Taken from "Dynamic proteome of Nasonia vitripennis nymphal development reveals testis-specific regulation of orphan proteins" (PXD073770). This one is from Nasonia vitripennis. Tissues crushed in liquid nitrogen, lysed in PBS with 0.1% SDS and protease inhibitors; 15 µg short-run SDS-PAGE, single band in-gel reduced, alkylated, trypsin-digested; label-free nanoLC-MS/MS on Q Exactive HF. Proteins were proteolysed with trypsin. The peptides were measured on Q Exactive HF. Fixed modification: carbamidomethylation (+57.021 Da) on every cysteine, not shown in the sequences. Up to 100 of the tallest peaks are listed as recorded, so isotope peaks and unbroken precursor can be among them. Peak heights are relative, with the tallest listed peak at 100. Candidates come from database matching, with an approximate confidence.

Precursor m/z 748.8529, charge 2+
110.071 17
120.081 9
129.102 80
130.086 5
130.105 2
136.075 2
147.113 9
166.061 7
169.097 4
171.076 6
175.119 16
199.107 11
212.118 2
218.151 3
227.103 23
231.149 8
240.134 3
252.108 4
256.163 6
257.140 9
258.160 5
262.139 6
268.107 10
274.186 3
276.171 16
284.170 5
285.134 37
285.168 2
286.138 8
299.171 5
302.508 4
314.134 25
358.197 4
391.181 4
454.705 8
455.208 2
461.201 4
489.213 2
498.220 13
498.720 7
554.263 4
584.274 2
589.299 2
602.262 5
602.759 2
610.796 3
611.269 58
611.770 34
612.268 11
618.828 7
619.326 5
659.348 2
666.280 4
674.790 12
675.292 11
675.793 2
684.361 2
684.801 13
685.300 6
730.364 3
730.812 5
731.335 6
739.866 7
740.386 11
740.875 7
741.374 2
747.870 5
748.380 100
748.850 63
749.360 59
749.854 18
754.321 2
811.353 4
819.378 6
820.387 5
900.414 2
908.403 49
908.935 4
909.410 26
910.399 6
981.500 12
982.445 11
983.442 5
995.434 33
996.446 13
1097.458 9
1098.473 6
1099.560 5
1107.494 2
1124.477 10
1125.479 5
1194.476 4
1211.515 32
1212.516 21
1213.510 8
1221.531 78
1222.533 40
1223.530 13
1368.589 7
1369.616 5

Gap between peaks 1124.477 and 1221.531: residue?
Observed 97.054, residue mass 97.053, matched to proline (P).

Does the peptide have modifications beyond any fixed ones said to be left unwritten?
No, nothing to report.

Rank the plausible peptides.
KFPESPGGCAYQR
Assignment confidence: 0.99

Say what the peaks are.
imm(F) 120.081
imm(Y) 136.075
y1 175.119
b2-H2O 258.160
b2 276.171
y2-H2O 285.168
int(PES) 314.134
y8 2+ 454.705
y8 2+ 13C 455.208
int(FPES) 461.201
y9-H2O 2+ 489.213
y9 2+ 498.220
y9 2+ 13C 498.720
b5 589.299
y11-H2O 2+ 602.262
y11-H2O 2+ 13C 602.759
y11 2+ 611.269
y11 2+ 13C 611.770
y11 2+ 13C2 612.268
y12 2+ 684.801
y12 2+ 13C 685.300
p 2+ 748.850
y6 754.321
y7 811.353
y8 908.403
y8 13C 909.410
y9 995.434
y10 1124.477
y10 13C 1125.479
y11 1221.531
y11 13C 1222.533
y11 13C2 1223.530
y12 1368.589